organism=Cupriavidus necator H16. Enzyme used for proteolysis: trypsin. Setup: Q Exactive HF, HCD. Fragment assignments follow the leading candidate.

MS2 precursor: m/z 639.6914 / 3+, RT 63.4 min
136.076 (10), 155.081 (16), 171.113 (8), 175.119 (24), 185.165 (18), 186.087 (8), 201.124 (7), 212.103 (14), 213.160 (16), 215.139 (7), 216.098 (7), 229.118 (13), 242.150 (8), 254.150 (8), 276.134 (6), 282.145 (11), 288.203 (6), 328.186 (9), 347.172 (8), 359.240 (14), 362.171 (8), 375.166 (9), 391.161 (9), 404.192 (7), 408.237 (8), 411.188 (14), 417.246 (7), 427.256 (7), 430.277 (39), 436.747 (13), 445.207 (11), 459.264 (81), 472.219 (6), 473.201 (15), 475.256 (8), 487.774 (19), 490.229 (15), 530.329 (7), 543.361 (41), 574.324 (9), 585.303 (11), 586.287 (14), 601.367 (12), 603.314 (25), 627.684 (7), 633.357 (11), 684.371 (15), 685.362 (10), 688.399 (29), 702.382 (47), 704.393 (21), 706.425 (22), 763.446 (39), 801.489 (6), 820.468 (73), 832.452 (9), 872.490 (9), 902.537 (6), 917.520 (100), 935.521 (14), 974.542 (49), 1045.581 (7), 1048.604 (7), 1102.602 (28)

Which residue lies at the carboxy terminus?
R, that is, arginine.

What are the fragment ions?
ion	m/z
immonium Y	136.08
int GP	155.08
int IG	171.11
y1	175.12
int VL-CO	185.17
int GAG	186.09
int GPG	212.10
int VL	213.16
int IGA	242.15
b2	276.13
y2	288.20
int DVL	328.19
y3	359.24
int FDV	362.17
int PGGY	375.17
b3	391.16
int DVLV	427.26
y4	430.28
y9++	459.26
b4-H2O	472.22
b4-NH3	473.20
int FDVL	475.26
y10++	487.77
b4	490.23
y5	543.36
b5-H2O	585.30
b5-NH3	586.29
b5	603.31
b6-H2O	684.37
b6-NH3	685.36
b6	702.38
y6	706.43
y7	763.45
y8	820.47
b8	872.49
y9	917.52
y10	974.54
y11	1045.58
y12	1102.60

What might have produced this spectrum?
QFDVLVIGAGPGGYIAAIR (almost certain)

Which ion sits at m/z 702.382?
At m/z 702.382 the ion is b6, which denotes the first 6 residues (QFDVLV), charge 1+.

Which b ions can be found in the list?
b2, b3, b4, b5, b6 and b8.

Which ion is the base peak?
m/z 917.520 corresponds to y9, i.e. the last 9 residues (PGGYIAAIR), charge 1+.